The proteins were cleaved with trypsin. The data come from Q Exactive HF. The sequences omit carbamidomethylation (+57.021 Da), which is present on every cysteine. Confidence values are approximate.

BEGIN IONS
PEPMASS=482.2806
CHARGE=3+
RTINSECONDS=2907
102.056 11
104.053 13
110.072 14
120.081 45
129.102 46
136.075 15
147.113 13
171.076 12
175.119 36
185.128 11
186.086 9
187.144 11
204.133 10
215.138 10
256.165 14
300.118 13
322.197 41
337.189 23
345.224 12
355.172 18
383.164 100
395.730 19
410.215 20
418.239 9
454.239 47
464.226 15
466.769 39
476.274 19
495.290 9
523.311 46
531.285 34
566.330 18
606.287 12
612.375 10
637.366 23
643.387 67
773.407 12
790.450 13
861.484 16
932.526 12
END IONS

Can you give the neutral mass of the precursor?
1443.820 Da, where the mass equals 3 times (m/z − 1.00728).

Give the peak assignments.
- y1, 175.12
- y3, 418.24
- y5, 643.39
- y5^2, 322.20
- y6, 790.45
- y6^2, 395.73
- y7, 861.48
- y8, 932.53
- y8^2, 466.77
- y9^2, 523.31
- b2, 186.09
- b5-H2O, 495.29
- b6-H2O, 566.33
- b7-H2O, 637.37
- parent-H2O^3, 476.27
- int LA, 185.13
- int TI-CO, 187.14
- int TI, 215.14
- int LAA, 256.17
- imm(F), 120.08

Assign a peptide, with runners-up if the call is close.
1) QGTILAAFPKKDR (confident, 99%)

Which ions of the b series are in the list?
b2.

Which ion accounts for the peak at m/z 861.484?
The ion at m/z 861.484 is y7, corresponding to the last 7 residues (AFPKKDR), charge 1+.

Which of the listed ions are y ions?
y1, y3, y5, y6, y7, y8 and y9.